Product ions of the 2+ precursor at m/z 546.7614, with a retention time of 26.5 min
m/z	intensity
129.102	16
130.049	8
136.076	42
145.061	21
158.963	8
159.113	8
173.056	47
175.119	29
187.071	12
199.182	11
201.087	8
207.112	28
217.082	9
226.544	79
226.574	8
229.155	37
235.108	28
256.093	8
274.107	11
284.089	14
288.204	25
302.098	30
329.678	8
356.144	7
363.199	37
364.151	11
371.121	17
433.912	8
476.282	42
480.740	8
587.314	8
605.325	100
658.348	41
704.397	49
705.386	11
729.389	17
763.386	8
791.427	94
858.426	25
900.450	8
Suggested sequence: DGESVELSTR
P(correct): 99%
Monoisotopic mass: 1091.5095 Da
Precursor mass error: -1.1 ppm
Intensity explained: 54%
Backbone bonds with an ion: 7 of 9
Fragment ions: 145.061 is a2 | 173.056 is b2 | 175.119 is y1 | 187.071 is internal-GE | 217.082 is internal-ES | 274.107 is a3 | 284.089 is b3-H2O | 302.098 is b3 | 363.199 is y3 | 371.121 is b4-H2O | 476.282 is y4 | 480.740 is y9-NH3++ | 587.314 is y5-H2O | 605.325 is y5 | 704.397 is y6 | 791.427 is y7

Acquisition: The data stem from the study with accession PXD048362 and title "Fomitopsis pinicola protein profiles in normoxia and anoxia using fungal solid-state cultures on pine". The sample derives from Fomitopsis pinicola. Proteins run briefly into SDS-PAGE, excised as a single band, trypsin digested; peptides analysed by LC-MS/MS on an Orbitrap (Q-Exactive HF / Exploris 480). Proteins were proteolysed with trypsin. Mass spectrometer: Orbitrap Exploris 480.